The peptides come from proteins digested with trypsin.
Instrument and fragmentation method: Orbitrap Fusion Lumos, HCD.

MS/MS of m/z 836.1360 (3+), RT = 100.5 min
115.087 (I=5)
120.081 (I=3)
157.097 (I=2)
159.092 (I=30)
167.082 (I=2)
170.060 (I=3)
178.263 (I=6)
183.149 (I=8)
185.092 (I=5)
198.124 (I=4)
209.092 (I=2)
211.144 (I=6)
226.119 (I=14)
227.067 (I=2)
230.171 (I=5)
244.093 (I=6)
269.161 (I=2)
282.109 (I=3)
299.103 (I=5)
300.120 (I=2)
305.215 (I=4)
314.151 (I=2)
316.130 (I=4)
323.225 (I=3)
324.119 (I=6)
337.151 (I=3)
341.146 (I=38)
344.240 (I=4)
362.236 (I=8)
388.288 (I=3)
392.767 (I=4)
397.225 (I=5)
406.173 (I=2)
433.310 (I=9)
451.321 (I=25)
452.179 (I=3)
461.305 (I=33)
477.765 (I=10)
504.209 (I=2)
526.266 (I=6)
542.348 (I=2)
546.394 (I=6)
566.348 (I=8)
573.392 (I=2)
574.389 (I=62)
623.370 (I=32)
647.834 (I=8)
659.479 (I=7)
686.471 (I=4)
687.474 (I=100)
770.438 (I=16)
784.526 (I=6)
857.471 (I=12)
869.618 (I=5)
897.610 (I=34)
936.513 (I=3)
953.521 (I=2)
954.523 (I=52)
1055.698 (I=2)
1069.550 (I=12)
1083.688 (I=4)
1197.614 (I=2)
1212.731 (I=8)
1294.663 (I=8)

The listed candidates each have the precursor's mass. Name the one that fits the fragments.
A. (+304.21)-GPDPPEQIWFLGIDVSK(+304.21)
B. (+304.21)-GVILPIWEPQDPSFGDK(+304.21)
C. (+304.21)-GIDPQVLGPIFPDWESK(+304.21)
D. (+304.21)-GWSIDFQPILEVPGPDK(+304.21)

Answer: B ((+304.21)-GVILPIWEPQDPSFGDK(+304.21)).

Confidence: 99%
What each peak is:
mz,ion
120.081,imm(F)
157.097,int(PS-CO)
159.092,imm(W)
167.082,int(PS-H2O)
183.149,int(LP-CO)
185.092,int(PS)
198.124,int(PQ-CO)
211.144,int(LP)
226.119,int(PQ)
244.093,int(QD)
282.109,int(DPS-H2O)
300.120,int(DPS)
305.215,tag ion
316.130,int(WE)
341.146,int(PQD)
362.236,b1
397.225,int(PIW)
433.310,a2
451.321,y1
461.305,b2
477.765,y6++
504.209,int(PSFGD)
526.266,int(PIWE)
546.394,a3
566.348,y2
574.389,b3
623.370,y3
647.834,y9++
659.479,a4
687.474,b4
770.438,y4
784.526,b5
857.471,y5
869.618,a6
897.610,b6
936.513,y6-H2O
954.523,y6
1055.698,a7
1069.550,y7
1083.688,b7
1197.614,y8
1212.731,b8
1294.663,y9